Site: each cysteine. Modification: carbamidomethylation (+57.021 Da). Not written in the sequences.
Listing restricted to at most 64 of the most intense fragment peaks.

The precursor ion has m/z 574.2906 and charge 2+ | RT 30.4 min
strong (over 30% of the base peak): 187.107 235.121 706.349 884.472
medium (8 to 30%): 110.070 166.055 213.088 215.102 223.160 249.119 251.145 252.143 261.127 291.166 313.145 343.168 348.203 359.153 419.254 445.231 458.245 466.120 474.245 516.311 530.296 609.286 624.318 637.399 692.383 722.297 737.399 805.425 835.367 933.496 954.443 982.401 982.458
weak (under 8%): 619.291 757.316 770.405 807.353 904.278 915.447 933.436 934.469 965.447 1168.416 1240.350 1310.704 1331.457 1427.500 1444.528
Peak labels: 359.153: y3; 706.349: y6; 805.425: y7; 933.496: y8; 215.102: b2; 458.245: y8-H2O++; 187.107: a2; 348.203: int PHL; 110.070: immonium H
Putative peptide: DVQVPHLPDQ 0.90
PTMs: none
Chemical formula: C50H78N14O17
Precursor error: -0.3 ppm
Matched intensity: 30%
Backbone bonds with an ion: 4 of 9
Order not shown by the fragments: D1-V2, P5-L7, P8-Q10

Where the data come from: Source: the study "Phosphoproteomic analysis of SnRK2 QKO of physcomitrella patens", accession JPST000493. The proteins were cleaved with trypsin. Instrument = TripleTOF 5600.